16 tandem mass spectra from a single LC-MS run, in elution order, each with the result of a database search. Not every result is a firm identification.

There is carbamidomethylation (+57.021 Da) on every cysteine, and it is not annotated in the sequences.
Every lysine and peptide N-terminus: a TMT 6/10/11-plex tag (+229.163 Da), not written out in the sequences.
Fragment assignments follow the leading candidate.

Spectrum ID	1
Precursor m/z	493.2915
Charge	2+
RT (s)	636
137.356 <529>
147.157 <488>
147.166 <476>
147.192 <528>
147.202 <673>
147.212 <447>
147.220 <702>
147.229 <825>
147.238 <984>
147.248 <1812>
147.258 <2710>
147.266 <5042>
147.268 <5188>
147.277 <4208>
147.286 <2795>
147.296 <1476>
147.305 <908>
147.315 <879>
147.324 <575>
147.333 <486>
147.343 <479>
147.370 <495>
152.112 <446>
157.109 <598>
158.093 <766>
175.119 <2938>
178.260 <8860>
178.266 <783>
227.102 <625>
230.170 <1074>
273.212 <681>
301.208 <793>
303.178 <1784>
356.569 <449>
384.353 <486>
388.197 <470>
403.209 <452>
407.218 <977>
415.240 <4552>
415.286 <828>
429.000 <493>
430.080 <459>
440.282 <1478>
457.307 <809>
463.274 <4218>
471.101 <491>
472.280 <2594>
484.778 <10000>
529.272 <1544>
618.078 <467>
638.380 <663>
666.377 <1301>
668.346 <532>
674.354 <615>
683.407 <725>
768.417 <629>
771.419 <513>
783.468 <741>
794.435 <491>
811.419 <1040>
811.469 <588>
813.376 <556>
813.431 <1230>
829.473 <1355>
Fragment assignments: -
Top candidate: not identified

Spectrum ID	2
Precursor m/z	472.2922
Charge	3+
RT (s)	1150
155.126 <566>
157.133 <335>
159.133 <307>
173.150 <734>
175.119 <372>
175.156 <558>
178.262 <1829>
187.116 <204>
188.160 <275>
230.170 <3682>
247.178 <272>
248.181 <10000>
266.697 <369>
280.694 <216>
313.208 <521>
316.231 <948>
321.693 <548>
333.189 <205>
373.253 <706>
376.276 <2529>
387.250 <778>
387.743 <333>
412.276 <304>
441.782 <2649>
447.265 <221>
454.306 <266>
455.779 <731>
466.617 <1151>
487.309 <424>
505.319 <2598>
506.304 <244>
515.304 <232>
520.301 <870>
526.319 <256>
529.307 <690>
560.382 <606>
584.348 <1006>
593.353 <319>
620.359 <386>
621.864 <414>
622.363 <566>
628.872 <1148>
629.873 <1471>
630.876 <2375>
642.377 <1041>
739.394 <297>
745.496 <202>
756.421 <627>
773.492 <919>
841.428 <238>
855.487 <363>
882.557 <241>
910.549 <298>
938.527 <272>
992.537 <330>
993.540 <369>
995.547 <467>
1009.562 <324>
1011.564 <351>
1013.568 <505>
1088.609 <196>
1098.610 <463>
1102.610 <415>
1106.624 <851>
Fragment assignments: -
Top candidate: no peptide assigned

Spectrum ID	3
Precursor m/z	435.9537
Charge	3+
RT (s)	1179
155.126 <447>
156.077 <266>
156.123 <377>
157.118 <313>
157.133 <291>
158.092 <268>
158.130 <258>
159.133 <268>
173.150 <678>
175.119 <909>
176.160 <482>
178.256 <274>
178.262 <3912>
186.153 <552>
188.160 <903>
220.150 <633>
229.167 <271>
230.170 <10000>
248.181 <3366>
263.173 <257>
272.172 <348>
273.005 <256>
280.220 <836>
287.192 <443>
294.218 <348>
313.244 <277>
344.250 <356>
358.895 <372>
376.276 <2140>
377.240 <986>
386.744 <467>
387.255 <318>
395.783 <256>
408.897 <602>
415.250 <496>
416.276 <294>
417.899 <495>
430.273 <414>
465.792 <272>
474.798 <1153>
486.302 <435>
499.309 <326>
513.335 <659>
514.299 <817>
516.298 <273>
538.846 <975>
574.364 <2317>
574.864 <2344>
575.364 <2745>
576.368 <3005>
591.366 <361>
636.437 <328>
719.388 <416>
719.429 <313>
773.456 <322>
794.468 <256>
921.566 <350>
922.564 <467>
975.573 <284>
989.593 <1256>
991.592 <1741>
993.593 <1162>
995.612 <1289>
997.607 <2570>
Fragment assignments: -
Top candidate: none found

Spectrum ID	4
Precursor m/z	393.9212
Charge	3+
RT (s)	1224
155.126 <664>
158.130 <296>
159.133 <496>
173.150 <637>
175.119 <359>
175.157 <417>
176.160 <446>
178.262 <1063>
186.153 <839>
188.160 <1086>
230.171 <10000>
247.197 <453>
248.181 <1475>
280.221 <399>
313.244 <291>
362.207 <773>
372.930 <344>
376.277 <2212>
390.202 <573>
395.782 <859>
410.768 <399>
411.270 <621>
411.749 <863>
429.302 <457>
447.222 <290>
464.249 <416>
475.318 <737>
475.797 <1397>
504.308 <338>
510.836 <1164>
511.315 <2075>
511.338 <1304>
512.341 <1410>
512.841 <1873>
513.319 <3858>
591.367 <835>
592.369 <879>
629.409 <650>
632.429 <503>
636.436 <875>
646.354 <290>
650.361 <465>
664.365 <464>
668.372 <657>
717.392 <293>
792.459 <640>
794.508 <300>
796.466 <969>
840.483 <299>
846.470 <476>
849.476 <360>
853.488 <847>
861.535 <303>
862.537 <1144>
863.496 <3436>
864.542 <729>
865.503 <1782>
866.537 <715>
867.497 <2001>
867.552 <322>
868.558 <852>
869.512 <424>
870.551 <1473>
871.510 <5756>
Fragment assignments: -
Top candidate: no peptide assigned

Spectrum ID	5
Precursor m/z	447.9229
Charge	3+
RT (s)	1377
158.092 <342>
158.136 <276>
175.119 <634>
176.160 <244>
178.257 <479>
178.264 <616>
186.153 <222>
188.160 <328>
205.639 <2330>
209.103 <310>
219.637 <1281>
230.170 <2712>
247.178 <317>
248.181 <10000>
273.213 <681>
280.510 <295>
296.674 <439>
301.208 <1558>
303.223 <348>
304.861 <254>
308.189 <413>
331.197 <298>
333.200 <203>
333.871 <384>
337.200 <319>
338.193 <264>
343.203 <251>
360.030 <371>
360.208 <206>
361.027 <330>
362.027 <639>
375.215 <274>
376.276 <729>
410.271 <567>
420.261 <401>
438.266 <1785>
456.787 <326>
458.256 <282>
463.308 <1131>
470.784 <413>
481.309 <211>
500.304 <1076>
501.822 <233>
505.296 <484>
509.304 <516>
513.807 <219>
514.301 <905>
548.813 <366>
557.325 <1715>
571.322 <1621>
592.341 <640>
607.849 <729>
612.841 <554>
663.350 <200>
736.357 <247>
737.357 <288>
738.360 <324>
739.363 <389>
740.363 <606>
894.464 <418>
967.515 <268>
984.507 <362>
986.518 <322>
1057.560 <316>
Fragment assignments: -
Top candidate: no confident match

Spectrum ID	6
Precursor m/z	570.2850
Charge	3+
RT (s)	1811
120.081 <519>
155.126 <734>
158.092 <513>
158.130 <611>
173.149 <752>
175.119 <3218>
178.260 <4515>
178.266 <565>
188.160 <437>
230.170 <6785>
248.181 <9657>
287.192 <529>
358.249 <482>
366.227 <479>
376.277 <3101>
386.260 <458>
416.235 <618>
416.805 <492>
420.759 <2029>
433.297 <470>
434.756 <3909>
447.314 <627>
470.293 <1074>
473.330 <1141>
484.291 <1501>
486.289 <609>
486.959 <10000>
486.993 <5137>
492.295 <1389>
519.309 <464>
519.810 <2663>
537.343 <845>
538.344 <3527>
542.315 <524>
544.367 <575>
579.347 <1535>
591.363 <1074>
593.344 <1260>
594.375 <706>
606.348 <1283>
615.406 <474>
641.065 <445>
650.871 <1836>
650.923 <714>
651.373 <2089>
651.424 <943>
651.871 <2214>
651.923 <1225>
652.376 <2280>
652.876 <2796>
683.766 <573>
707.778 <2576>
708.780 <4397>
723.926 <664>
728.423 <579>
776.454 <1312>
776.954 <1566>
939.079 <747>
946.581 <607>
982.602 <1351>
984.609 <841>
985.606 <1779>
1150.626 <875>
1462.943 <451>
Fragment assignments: -
Top candidate: unassigned

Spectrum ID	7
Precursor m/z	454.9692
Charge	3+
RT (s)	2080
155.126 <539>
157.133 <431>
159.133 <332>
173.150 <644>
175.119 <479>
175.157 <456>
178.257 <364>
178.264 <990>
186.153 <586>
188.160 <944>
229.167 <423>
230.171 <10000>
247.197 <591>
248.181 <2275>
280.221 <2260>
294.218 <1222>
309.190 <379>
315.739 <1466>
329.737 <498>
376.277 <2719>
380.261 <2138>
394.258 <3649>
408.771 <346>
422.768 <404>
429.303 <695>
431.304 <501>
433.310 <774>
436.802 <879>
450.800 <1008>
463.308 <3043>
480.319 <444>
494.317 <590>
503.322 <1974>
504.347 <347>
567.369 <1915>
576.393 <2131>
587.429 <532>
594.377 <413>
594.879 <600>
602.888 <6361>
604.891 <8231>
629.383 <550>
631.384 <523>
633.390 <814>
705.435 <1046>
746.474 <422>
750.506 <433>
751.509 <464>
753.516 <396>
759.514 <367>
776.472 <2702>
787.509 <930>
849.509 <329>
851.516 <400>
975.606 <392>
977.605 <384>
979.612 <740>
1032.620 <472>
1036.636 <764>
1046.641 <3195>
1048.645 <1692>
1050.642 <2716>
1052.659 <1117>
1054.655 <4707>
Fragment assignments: -
Top candidate: unidentified

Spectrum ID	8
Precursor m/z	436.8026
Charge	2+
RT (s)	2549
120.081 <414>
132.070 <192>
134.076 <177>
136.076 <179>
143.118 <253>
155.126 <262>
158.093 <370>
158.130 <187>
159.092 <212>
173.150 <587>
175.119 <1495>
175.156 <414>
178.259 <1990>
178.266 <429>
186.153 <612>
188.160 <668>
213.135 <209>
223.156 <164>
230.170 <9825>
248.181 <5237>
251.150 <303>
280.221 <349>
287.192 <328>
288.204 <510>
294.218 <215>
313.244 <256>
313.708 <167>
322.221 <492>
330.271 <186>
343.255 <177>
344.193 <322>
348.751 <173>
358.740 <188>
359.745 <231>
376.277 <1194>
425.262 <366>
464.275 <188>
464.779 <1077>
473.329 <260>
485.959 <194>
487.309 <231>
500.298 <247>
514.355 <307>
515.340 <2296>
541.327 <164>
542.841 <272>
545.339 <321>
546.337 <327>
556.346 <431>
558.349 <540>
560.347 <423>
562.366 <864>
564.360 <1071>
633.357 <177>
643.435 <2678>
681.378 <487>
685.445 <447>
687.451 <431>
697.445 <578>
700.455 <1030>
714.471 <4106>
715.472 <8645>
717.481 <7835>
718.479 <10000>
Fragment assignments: -
Top candidate: none found

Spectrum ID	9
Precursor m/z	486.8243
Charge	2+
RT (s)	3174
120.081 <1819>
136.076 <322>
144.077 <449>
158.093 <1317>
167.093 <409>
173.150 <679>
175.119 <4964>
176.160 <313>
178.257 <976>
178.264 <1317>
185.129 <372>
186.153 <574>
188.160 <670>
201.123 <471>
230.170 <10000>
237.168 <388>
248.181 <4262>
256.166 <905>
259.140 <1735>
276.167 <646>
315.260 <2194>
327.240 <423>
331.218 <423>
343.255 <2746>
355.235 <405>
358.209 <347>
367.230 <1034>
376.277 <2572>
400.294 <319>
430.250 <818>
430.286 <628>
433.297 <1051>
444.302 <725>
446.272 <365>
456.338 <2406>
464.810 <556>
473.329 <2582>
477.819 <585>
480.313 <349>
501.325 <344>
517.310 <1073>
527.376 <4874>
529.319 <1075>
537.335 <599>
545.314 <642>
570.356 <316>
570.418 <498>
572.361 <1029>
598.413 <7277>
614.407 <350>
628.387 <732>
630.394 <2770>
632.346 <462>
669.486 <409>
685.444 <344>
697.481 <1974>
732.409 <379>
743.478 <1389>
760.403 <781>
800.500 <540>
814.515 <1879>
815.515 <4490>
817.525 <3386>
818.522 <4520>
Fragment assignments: 175.12: y1, 276.17: y2, 446.27: y4, 517.31: y5, 630.39: y6, 343.26: b1, 456.34: b2, 527.38: b3, 598.41: b4, 697.48: b5, 158.09: y1-NH3, 259.14: y2-NH3, 358.21: y3-NH3, 315.26: a1, 570.42: a4, 669.49: a5, 477.82: prec-H2O++, 256.17: internal LAA, 355.24: internal LAAV, 230.17: tag ion
Top candidate: ILAAVTR
Conf.: favoured, 65%
Also possible: LLAAVTR, outside chance, 25%
The I/L forms fit the peaks equally well.

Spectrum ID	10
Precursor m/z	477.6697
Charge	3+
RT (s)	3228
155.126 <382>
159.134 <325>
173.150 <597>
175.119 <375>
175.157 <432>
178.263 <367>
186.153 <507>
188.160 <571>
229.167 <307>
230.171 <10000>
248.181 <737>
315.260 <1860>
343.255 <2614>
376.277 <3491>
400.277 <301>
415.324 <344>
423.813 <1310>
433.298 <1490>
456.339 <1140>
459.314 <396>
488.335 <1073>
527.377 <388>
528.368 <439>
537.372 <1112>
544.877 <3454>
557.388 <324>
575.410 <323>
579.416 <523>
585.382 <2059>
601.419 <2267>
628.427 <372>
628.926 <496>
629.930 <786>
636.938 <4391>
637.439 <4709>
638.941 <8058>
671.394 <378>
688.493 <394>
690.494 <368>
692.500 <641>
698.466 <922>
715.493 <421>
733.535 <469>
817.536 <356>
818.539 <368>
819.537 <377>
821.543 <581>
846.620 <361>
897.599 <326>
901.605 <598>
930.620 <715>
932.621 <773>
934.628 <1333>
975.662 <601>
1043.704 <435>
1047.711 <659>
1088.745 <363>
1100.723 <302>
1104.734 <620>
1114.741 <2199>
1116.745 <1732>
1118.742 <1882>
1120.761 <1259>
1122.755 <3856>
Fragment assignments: -
Top candidate: none found

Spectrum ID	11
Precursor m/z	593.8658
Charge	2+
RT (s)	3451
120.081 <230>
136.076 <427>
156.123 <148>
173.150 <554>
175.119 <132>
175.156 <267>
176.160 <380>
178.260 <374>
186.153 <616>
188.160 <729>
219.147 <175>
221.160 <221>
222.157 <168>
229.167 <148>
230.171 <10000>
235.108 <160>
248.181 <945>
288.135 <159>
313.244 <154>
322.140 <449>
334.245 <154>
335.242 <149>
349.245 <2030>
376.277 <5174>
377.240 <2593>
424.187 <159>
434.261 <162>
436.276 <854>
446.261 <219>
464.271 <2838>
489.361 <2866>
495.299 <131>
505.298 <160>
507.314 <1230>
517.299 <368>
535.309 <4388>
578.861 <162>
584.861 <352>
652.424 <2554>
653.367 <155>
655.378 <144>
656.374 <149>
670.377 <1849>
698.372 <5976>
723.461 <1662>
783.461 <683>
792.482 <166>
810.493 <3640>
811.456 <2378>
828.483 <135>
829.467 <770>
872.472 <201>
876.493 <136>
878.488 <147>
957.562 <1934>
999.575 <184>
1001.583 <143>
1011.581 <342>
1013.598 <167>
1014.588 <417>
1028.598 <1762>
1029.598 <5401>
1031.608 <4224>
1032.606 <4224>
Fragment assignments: -
Top candidate: no reliable match

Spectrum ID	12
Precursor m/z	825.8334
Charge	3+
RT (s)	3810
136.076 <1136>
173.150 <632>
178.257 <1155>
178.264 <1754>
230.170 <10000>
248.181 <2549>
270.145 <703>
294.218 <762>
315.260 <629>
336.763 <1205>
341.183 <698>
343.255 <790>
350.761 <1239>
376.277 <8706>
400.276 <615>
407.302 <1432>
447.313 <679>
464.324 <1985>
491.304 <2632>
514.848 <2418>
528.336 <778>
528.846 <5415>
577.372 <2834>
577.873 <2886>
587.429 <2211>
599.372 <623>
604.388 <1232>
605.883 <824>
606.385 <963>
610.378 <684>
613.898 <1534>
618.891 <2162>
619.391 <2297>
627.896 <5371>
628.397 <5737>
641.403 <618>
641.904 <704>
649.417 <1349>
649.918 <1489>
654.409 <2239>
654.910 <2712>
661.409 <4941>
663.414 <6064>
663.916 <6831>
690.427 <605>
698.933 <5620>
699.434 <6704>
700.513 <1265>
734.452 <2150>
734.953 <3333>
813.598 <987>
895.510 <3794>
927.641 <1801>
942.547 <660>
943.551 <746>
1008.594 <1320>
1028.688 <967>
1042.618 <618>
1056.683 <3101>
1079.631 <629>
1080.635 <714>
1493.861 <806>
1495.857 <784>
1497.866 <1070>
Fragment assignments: -
Top candidate: unidentified

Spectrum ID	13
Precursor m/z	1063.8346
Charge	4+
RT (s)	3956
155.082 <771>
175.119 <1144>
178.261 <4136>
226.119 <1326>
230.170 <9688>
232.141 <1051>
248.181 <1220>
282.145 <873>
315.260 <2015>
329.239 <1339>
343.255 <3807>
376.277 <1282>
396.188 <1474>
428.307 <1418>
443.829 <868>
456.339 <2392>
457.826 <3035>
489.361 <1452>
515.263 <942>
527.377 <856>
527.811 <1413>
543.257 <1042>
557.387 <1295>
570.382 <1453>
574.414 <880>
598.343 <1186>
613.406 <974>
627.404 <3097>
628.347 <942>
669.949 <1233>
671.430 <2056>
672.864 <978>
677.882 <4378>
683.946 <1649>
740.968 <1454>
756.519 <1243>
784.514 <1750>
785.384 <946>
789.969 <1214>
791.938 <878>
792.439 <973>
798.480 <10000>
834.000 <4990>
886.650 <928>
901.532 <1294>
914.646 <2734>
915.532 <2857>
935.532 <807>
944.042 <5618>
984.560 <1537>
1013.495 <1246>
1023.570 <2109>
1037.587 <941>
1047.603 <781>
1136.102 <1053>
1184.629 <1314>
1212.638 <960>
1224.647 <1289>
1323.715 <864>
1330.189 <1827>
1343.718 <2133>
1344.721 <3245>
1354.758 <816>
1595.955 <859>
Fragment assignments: -
Top candidate: unassigned

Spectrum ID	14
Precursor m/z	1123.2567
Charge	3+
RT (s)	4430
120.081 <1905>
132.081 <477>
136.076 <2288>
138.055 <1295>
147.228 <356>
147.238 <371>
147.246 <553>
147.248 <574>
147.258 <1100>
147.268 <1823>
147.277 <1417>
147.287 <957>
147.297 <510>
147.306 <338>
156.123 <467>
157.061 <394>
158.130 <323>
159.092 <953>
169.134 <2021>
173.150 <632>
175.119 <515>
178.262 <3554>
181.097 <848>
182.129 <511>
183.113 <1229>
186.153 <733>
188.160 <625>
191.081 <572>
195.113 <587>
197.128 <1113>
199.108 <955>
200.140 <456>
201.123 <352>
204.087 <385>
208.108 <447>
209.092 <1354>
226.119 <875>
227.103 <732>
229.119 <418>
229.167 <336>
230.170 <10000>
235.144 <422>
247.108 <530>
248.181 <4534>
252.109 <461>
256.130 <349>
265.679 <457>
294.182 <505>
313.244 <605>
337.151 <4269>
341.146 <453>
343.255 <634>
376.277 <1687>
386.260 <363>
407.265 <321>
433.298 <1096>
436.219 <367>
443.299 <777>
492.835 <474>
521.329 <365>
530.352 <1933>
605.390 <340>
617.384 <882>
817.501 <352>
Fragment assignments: -
Top candidate: unassigned

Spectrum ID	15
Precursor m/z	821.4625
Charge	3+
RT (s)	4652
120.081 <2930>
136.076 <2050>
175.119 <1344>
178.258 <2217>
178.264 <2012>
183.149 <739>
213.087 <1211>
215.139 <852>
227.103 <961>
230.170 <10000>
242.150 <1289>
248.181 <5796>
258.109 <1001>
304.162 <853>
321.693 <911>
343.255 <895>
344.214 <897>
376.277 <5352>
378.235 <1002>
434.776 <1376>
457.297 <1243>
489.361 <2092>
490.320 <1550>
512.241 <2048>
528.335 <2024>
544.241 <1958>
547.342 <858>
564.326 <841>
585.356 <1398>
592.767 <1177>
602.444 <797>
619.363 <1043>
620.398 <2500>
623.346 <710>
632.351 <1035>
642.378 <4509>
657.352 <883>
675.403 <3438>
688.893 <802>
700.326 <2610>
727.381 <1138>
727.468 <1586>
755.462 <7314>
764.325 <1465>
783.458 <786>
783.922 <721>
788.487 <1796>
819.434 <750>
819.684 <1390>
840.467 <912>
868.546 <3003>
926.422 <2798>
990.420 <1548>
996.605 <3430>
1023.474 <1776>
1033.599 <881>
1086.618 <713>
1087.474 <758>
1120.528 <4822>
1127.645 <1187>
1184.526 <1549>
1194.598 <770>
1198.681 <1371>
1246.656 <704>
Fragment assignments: 376.28: y1, 620.40: y3, 783.46: y4, 490.32: b2, 547.34: b3, 727.38: b10++, 783.92: b11++, 840.47: b12++, 1194.60: b8-NH3, 120.08: Imm-F, 136.08: Imm-Y, 230.17: tag ion
Top candidate: FLGYTERDIELLYPFK
Conf.: favoured, 80%
Also possible: anything else, outside chance, 20%

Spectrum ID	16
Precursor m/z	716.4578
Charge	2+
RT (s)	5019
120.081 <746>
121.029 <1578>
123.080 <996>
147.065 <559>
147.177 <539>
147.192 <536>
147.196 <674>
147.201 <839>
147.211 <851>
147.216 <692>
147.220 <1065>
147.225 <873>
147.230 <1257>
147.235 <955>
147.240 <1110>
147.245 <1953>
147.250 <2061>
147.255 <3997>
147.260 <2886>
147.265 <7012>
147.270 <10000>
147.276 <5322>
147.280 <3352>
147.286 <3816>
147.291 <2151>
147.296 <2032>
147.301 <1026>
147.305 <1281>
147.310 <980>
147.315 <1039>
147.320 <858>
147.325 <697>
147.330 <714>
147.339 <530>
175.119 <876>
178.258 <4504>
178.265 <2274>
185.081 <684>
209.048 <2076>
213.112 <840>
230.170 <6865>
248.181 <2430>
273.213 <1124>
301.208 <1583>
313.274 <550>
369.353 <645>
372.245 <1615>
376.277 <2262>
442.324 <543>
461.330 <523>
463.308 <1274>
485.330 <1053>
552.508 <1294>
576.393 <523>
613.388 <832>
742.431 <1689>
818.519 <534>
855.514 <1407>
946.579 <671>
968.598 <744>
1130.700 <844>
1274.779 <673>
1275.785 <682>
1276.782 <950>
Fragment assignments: 376.28: y1, 463.31: y2, 576.39: y3, 818.52: y5, 946.58: y6, 1130.70: y8, 301.21: b1, 372.25: b2, 485.33: b3, 613.39: b4, 742.43: b5, 855.51: b6, 968.60: b7, 273.21: a1, 230.17: tag ion
Top candidate: AALQELLSK picked at isotope +1
Conf.: probable, 90%
Also possible: none in contention
Calculated monoisotopic mass: 1429.8910 Da

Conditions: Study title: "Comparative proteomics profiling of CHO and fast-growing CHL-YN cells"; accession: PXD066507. organism=Cricetulus griseus. The study compares the proteomes of antibody-producing Chinese hamster lung (CHL-YN) cells, antibody-producing CHO-K1 cells and Chinese hamster lung tissue. The aim is to find which features of the fast-growing CHL-YN host come from the tissue and which are unique to the cell line. Biological triplicates of each group were TMT10plex-labelled, pooled and fractionated into 24 fractions, so each run holds all groups. Experimental condition: tmt channels: CHO-K1-IgG cells, CHL-YN-IgG cells, lung tissue (triplicates); fraction: 24. The peptides result from digestion with trypsin. How were the spectra acquired? On Orbitrap Fusion Lumos, using HCD.